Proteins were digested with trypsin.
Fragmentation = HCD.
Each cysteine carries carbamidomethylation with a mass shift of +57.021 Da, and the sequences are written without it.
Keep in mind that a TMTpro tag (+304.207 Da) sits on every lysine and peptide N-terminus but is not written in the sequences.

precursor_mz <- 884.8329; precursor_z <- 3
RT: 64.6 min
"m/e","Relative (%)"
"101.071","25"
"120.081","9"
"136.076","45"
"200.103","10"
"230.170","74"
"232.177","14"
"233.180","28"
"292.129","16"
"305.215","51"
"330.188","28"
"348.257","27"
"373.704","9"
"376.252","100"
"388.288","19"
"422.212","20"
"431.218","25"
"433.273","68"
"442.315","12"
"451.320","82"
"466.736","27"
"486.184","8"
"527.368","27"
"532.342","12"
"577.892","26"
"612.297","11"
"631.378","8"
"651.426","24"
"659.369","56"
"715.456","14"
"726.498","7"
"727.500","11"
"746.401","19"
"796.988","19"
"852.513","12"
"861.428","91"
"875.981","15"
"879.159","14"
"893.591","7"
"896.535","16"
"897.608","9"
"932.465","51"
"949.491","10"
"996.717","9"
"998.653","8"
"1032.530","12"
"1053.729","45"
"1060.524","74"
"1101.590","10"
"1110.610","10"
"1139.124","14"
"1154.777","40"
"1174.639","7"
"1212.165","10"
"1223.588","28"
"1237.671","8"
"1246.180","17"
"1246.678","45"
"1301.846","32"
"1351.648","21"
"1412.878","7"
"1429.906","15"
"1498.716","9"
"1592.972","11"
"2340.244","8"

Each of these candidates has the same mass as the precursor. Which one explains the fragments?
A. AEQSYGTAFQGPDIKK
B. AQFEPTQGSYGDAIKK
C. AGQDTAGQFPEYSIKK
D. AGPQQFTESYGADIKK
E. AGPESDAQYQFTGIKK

The answer is E. The b and y ion matches total 6 for A, 6 for B, 8 for C, 8 for D and 26 for E.

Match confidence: confident
Ions assigned: 101.07 (immonium Q), 120.08 (immonium F), 136.08 (immonium Y), 200.10 (int(AQ)), 292.13 (int(QY)), 305.22 (cleaved tag), 348.26 (a1), 376.25 (b1), 433.27 (b2), 442.32 (y2²⁺), 451.32 (y1), 527.37 (y4²⁺), 577.89 (y5²⁺), 631.38 (a4), 651.43 (y6²⁺), 659.37 (b4), 715.46 (y7²⁺), 746.40 (b5), 796.99 (y8²⁺), 861.43 (b6), 879.16 (precursor-NH3³⁺), 896.54 (y10²⁺), 932.47 (b7), 1032.53 (a8), 1053.73 (y4), 1060.52 (b8), 1101.59 (b15²⁺), 1110.61 (y14²⁺), 1139.12 (y15²⁺), 1154.78 (y5), 1223.59 (b9), 1301.85 (y6), 1351.65 (b10), 1412.88 (y7-NH3), 1429.91 (y7), 1498.72 (b11), 1592.97 (y8)